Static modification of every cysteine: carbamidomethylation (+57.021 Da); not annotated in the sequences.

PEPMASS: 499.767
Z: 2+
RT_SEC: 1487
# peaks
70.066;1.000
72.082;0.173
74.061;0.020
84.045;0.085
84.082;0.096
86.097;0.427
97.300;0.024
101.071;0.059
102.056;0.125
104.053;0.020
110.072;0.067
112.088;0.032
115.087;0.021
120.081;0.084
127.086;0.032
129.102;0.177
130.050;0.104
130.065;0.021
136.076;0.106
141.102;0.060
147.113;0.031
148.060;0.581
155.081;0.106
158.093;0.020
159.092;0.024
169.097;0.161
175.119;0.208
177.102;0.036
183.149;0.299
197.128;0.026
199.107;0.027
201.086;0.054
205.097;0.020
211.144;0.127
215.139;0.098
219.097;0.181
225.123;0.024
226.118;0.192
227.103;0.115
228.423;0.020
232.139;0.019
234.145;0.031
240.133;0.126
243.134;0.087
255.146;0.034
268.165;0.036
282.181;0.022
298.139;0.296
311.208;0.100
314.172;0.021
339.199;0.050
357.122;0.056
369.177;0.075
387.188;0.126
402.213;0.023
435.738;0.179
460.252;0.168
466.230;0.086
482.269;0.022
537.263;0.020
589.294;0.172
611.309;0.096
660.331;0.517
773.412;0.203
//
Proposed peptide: AGPLAEGLDR (99%)
Modifications: none | Formula: C42H71N13O15 | Theoretical neutral mass: 997.5193 Da | Share of listed intensity explained: 55% | Backbone bonds with an ion: 6 of 9 | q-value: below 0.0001 | Source protein: Cyclic di-GMP effector protein PopA (popA, A0A0H3C8I4) | Position in protein: 17-26 | Protein's organism: Caulobacter vibrioides | Neutral mass: 997.519 Da
Peak assignments: 70.066 is immonium P, 84.045 is immonium E-H2O, 86.097 is immonium L/I, 101.071 is a2, 102.056 is immonium E, 112.088 is immonium R-NH3, 127.086 is GP-CO internal, 155.081 is GP internal, 158.093 is y1-NH3, 175.119 is y1, 183.149 is PL-CO internal, 201.086 is AE internal, 211.144 is PL internal, 226.118 is b3, 268.165 is GPL internal, 282.181 is PLA internal, 311.208 is a4, 314.172 is LAE internal, 339.199 is b4, 435.738 is y8²⁺, 460.252 is y4, 589.294 is y5, 660.331 is y6, 773.412 is y7

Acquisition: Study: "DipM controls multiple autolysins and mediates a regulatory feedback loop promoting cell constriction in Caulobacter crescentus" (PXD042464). The material is from Caulobacter vibrioides. Sample details: strain: NA1000 derivative; material: cells; extract: anti-FLAG co-immunoprecipitation after formaldehyde crosslinking. The proteins had been digested by trypsin. Spectra from Q Exactive Plus, fragmentation method HCD.